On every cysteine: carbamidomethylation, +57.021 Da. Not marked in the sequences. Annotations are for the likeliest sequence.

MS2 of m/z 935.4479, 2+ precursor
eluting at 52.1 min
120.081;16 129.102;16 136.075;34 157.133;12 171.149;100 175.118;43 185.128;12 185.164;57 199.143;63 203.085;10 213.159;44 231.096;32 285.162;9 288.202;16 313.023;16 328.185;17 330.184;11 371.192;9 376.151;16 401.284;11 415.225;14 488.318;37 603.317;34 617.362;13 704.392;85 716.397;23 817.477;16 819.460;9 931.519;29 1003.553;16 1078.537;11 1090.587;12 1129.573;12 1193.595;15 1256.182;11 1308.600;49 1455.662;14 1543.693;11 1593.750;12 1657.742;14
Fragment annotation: 175.12 -> y1; 288.20 -> y2; 401.28 -> y3; 488.32 -> y4; 617.36 -> y5; 704.39 -> y6; 817.48 -> y7; 931.52 -> y8; 1078.54 -> y9; 1193.60 -> y10; 1308.60 -> y11; 1455.66 -> y12; 1657.74 -> y14; 213.16 -> b2; 328.19 -> b3; 415.23 -> b4; 185.16 -> a2; 120.08 -> imm. F
Candidate sequences:
* IVDSFDDM(+15.99)NLSESLLR (confidence 99%)
Modified residues: oxidation on M8 | Monoisotopic mass: 1868.8826 Da | Precursor mass error: -0.7 ppm | Intensity explained: 51% | Cleavages seen: 14 of 15 | From protein: Eukaryotic initiation factor 4A-I (EIF4A1, P60842) | Protein positions: 30-45 | Organism: Homo sapiens | Measured neutral mass: 1868.881 Da

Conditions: organism=Homo sapiens. Fragmentation | HCD.